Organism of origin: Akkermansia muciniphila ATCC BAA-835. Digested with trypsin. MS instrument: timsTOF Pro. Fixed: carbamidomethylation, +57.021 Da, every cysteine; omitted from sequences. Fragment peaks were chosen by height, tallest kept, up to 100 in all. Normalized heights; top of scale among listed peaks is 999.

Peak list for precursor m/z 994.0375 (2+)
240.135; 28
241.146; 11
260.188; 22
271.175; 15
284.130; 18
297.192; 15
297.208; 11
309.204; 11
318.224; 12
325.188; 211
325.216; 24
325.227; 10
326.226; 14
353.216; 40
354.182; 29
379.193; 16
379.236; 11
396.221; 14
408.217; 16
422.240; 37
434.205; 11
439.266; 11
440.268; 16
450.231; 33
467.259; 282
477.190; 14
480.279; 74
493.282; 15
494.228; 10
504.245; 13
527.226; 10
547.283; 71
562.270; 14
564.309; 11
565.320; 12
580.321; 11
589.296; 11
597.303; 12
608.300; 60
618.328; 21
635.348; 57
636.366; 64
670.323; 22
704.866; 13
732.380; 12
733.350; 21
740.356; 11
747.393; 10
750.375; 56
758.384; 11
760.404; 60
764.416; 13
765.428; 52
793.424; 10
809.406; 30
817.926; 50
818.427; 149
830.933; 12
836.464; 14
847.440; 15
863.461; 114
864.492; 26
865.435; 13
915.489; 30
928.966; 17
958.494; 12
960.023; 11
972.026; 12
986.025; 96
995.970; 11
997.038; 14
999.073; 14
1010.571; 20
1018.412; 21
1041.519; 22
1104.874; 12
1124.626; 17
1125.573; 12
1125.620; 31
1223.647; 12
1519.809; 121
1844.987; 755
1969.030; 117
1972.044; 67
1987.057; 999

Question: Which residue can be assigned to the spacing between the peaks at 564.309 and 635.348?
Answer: Peak-to-peak difference 71.039; matches alanine (A), residue mass 71.037.

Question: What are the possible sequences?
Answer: AAPINPADINFVQGVYGLK
Certainty: high

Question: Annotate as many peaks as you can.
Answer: 480.279 -> y4, 636.366 -> y6, 764.416 -> y7, 1010.571 -> y9, 1124.626 -> y10, 817.926 -> y15++, 1844.987 -> y17, 240.135 -> b3, 353.216 -> b4, 467.259 -> b5, 564.309 -> b6, 635.348 -> b7, 750.375 -> b8, 863.461 -> b9, 1223.647 -> b12, 747.393 -> y7-NH3, 809.406 -> y15-NH3++, 450.231 -> b5-NH3, 547.283 -> b6-NH3, 618.328 -> b7-NH3, 732.380 -> b8-H2O, 733.350 -> b8-NH3, 439.266 -> a5, 1987.057 -> p, 325.188 -> internal PIN, 396.221 -> internal APIN, 422.240 -> internal PINP, 608.300 -> internal PINPAD

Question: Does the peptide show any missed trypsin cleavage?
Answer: Missed cleavages: none.